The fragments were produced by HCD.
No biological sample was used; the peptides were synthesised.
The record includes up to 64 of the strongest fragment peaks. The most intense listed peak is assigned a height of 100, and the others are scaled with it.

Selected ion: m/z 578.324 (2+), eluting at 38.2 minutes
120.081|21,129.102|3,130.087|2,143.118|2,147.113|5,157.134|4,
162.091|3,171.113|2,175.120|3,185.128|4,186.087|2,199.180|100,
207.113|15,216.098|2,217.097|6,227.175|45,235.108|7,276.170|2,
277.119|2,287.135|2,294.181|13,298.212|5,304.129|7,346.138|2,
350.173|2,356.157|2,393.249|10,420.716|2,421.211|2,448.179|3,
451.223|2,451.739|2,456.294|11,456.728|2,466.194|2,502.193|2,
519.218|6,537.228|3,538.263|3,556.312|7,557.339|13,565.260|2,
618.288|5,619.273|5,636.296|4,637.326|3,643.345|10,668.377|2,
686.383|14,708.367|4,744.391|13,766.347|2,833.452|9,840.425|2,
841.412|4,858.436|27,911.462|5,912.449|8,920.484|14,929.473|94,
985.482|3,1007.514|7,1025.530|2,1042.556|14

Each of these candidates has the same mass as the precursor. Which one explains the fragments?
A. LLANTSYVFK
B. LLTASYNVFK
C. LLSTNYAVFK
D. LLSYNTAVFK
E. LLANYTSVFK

Result: A, LLANTSYVFK.

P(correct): 99%
Assigned peaks: 147.113 y1; 294.181 y2; 393.249 y3; 556.312 y4; 643.345 y5; 744.391 y6; 858.436 y7; 929.473 y8; 1042.556 y9; 227.175 b2; 298.212 b3; 129.102 y1-H2O; 130.087 y1-NH3; 276.170 y2-H2O; 840.425 y7-H2O; 841.412 y7-NH3; 420.716 y7-H2O²⁺; 421.211 y7-NH3²⁺; 911.462 y8-H2O; 912.449 y8-NH3; 456.728 y8-NH3²⁺; 1025.530 y9-NH3; 199.180 a2; 157.134 int LA-CO; 185.128 int LA; 186.087 int AN; 216.098 int NT; 287.135 int ANT; 350.173 int SYV; 466.194 int NTSY; 120.081 F immonium